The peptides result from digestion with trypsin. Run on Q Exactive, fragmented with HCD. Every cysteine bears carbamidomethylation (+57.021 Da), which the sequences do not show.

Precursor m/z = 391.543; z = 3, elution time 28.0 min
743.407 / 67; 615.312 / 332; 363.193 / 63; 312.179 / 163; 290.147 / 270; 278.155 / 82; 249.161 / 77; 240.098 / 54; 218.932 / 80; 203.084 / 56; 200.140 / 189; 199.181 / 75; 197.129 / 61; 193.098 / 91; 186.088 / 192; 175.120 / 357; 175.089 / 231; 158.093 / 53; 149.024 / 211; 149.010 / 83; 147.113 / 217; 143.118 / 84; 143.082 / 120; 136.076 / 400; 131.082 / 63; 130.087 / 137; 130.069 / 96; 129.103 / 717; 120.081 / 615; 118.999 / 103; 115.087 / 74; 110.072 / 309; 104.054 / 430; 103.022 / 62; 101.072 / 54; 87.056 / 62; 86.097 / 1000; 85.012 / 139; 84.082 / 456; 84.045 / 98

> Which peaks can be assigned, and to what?
86.097	Imm-L/I
84.082	Imm-K-NH3
104.054	Imm-M
175.120	y1
615.312	y5
290.147	y2
175.089	a2
743.407	y6
87.056	Imm-N
203.084	b2
158.093	y1-NH3

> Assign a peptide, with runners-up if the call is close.
MANIKPLDDR - secure